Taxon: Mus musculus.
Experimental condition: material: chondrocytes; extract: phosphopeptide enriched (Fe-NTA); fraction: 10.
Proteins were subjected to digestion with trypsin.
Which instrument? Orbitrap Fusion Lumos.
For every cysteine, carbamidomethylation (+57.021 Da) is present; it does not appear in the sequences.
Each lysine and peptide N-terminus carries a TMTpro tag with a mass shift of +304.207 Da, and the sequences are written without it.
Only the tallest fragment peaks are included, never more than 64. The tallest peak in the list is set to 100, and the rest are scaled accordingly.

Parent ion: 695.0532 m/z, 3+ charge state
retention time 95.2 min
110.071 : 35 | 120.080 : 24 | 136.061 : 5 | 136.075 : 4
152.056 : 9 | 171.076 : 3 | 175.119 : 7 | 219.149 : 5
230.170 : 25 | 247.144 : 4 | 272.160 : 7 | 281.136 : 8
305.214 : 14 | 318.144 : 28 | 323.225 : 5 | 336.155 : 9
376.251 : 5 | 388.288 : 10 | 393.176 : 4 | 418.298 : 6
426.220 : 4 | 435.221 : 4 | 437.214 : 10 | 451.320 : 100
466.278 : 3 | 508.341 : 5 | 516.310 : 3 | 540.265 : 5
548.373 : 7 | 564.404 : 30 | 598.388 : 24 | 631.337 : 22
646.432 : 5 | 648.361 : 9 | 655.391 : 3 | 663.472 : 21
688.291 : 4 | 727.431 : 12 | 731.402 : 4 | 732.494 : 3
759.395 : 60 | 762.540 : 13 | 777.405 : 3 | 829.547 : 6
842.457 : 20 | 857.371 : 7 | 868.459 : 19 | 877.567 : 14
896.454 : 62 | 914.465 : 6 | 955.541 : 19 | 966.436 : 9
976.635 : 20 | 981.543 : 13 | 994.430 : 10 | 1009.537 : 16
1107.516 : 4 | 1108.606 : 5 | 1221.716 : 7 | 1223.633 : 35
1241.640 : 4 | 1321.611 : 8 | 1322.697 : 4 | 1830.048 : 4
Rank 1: AAS(ph)DQHIVDVVLK
Probability: 99%
Mods: phosphorylation on S3
Formula: C77[13C]14H154N19[15N]4O29P
Monoisotopic mass: 2082.1372 Da
Protein match: Collagen alpha-2(IX) chain (Col9a2, Q07643)
Labelled peaks:
451.320 y1
896.454 b6-H3PO4
759.395 b5-H3PO4
110.071 imm H
1223.633 b9-H3PO4
564.404 y2
631.337 b4-H3PO4
663.472 y3
976.635 y6
1009.537 b7-H3PO4
877.567 y5
305.214 tag ion
762.540 y4
994.430 b6
966.436 a6
1321.611 b9
857.371 b5
376.251 b1
1108.606 b8-H3PO4
1322.697 b10-H3PO4
1107.516 b7
516.310 b3-H3PO4